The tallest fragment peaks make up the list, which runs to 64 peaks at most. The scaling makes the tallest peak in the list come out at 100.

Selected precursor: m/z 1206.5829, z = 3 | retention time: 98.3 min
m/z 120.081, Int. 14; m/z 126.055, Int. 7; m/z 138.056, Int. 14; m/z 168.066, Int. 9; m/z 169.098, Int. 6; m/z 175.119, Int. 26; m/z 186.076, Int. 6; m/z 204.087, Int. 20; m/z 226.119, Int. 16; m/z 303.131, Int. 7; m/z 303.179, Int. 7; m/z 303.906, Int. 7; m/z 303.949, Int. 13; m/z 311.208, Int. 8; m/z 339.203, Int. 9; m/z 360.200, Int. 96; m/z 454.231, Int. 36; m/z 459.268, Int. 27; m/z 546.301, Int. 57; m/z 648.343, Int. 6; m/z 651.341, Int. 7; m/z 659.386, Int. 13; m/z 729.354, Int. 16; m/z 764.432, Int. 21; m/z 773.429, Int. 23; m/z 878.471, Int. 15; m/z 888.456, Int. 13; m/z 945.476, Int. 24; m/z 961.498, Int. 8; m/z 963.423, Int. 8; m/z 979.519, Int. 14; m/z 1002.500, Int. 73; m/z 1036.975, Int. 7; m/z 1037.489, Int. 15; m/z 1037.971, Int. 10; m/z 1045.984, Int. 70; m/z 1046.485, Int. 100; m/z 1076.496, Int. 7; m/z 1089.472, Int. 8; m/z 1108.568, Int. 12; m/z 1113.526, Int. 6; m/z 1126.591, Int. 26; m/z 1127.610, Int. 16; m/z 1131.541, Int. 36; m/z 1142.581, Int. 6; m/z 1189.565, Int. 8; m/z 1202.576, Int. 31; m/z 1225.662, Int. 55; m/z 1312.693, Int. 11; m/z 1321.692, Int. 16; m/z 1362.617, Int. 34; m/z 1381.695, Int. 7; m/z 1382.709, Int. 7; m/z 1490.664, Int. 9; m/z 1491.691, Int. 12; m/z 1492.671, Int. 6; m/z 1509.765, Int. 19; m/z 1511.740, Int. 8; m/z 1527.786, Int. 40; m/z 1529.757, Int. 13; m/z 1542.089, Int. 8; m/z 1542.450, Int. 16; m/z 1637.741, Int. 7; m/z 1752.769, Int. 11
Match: ALELSHLNTFVSSQPAGLDFQC(+57.02)AEGGDNLSVGQR
Confidence in the match: 0.99
Could also be: none close
Elemental formula: C154H241N45O54S | Precursor mass error: +1.4 ppm | Intensity explained: 77% | Backbone bonds with an ion: 24 of 33 | Source protein: ATP-binding cassette sub-family C member 3 (Abcc3, B2RX12) | Neutral mass: 3616.727 Da
Marked peaks: 120.081 -> imm F; 169.098 -> int(PA); 175.119 -> y1; 226.119 -> int(QP); 303.131 -> int(SSQ); 303.179 -> y2; 339.203 -> int(PAGL); 360.200 -> y3; 454.231 -> int(PAGLD); 459.268 -> y4; 546.301 -> y5; 648.343 -> b12-17(2+); 651.341 -> b6; 659.386 -> y6; 764.432 -> b7; 773.429 -> y7; 878.471 -> b8; 888.456 -> y8; 945.476 -> y9; 979.519 -> b9; 1002.500 -> y10; 1036.975 -> y20-18(2+); 1045.984 -> y20(2+); 1046.485 -> y20(2+) M+1; 1113.526 -> y11-18; 1126.591 -> b10; 1131.541 -> y11; 1202.576 -> y12; 1225.662 -> b11; 1312.693 -> b12; 1362.617 -> y13; 1382.709 -> b13-17; 1490.664 -> y14; 1509.765 -> b14-18; 1527.786 -> b14; 1637.741 -> y15; 1752.769 -> y16

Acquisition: The sample under study is from Mus musculus. The digesting enzyme was trypsin. Which instrument and fragmentation? Q Exactive HF-X and HCD.